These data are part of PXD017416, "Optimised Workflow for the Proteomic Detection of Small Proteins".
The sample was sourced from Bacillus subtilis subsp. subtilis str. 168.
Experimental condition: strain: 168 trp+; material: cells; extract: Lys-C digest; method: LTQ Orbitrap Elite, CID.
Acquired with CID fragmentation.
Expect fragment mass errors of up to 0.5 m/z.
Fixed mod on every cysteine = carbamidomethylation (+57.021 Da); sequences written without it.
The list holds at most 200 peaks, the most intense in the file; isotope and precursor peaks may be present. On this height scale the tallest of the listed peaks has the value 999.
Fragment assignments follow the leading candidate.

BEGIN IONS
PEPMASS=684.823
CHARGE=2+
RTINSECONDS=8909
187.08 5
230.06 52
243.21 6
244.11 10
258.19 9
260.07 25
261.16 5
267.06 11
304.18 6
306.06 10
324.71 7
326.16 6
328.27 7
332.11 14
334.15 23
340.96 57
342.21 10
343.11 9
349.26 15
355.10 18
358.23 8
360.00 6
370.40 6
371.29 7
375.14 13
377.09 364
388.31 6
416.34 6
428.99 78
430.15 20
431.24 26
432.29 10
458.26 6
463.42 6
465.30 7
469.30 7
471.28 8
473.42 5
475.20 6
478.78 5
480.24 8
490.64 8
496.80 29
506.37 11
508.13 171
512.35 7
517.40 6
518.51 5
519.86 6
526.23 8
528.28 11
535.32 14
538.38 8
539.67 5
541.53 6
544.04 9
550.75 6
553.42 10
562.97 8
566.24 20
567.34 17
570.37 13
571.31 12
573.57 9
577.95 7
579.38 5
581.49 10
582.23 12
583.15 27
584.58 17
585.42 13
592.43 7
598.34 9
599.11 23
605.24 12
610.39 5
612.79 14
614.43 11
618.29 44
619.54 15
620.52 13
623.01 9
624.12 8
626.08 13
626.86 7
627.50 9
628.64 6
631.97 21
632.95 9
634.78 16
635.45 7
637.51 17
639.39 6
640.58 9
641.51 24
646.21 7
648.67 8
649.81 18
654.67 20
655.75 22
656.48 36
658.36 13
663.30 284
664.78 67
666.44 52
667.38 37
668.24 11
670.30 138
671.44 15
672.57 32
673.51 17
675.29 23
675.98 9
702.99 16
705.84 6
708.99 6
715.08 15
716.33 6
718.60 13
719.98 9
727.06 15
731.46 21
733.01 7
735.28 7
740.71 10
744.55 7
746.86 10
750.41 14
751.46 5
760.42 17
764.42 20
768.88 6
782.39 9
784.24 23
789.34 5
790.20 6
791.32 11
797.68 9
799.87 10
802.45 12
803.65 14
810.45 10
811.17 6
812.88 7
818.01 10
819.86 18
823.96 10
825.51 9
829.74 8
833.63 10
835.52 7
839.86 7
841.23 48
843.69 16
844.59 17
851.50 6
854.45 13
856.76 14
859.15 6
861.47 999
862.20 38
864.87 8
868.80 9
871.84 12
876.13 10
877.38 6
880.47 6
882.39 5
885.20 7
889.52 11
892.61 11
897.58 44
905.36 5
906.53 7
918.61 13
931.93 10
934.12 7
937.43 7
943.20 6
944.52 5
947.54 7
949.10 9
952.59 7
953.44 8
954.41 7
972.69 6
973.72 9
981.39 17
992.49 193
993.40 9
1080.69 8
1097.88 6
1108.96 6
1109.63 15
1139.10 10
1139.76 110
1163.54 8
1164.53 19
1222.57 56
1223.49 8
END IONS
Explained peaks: y2 +LK at 260.07, y6 at 764.42, y7 +P at 861.47, y7²⁺ at 431.24, y8 +M at 992.49, y8²⁺ at 496.80, y9 +F at 1139.76, b1 +(+43.01)-W at 230.06, b2 +F at 377.09, b3 +M at 508.13, b9 at 1222.57, y8+i at 993.40, b9+i at 1223.49
Ranked matches:
1) (+43.01)-WFMPNDFQLK, 90%
PTMs: carbamylation on the N-terminus
Theoretical neutral mass: 1367.6332 Da
Explained intensity: 43%
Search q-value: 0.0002
Source protein: Uncharacterized protein YndB (yndB, O31806)
Position in protein: 38-47
Measured neutral mass: 1367.631 Da